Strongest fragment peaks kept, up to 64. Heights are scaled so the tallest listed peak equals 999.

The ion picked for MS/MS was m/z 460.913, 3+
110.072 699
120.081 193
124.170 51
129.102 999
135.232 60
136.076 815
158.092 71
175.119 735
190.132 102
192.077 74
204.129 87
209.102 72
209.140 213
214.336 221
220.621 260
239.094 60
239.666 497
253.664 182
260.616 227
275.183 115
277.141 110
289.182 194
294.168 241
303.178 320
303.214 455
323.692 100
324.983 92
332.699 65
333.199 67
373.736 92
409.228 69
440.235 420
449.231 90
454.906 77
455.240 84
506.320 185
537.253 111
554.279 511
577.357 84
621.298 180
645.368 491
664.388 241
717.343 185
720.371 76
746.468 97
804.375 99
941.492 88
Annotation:
m/z 175.119: y1 +R
m/z 303.178: y2 +Q
m/z 440.235: y3 +H
m/z 220.621: y3^2
m/z 554.279: y4 +N
m/z 717.343: y5 +Y
m/z 804.375: y6 +S
m/z 294.168: b2 +HR
m/z 204.129: b3^2 +I
m/z 506.320: b4 +V
m/z 253.664: b4^2
m/z 577.357: b5 +A
m/z 289.182: b5^2
m/z 664.388: b6 +S
m/z 332.699: b6^2
m/z 941.492: b8 +YN
m/z 158.092: y1-NH3
m/z 537.253: y4-NH3
m/z 277.141: b2-NH3
m/z 323.692: b6-H2O^2
m/z 454.906: precursor-H2O^3
m/z 455.240: precursor-NH3^3
m/z 110.072: imm H
m/z 136.076: imm Y
Best hit: HRIVASYNHQR [0.99]
Mods: none
Molecular formula: C59H93N23O16
Theoretical neutral mass: 1379.7171 Da
Matched intensity: 56%
Cleavages seen: 9 of 10
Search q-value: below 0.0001
Residues whose order the peaks leave open: H1-R2

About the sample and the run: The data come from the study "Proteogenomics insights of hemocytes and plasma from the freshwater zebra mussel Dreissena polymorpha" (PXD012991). The origin of the sample is Dreissena polymorpha. Proteins were cut into peptides with trypsin. Spectrometer: Q Exactive.